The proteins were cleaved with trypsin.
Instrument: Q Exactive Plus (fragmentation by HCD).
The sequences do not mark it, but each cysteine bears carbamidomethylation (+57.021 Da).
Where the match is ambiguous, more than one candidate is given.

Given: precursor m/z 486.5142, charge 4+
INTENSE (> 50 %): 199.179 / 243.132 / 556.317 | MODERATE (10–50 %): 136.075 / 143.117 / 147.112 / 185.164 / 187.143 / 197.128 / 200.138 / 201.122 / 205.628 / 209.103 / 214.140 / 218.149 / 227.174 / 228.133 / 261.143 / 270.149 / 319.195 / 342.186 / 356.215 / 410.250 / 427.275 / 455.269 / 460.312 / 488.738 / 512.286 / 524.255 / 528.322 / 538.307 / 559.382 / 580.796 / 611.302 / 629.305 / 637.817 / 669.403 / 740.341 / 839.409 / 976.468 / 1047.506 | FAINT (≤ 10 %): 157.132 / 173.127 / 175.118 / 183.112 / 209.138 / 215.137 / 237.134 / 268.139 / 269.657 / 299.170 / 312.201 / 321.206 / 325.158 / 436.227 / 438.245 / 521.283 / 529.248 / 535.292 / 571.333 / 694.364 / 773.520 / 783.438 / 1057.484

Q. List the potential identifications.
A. QRGITINIAHVEYETAK (prob. 99%)

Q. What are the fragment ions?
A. 136.08 Imm-Y, 147.11 y1, 187.14 int IT-CO, 197.13 int IT-H2O, 200.14 y2-H2O, 201.12 y2-NH3, 209.10 int AH, 209.14 int HV-CO, 215.14 int IT, 218.15 y2, 228.13 int IN, 237.13 int HV, 268.14 b2-NH3, 269.66 b5-H2O++, 270.15 b5-NH3++, 299.17 int NIA, 319.20 y3, 325.16 b3-NH3, 342.19 b3, 427.28 a4, 436.23 int NIAH, 438.25 b4-NH3, 455.27 b4, 488.74 y8++, 524.26 y9++, 528.32 a5, 538.31 b5-H2O, 556.32 b5, 580.80 y10++, 611.30 y5, 629.31 y11-NH3++, 637.82 y11++, 669.40 b6, 694.36 y12++, 740.34 y6, 783.44 b7, 839.41 y7, 976.47 y8, 1047.51 y9

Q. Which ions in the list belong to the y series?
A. y1, y2, y3, y5, y6, y7, y8, y9, y10, y11 and y12.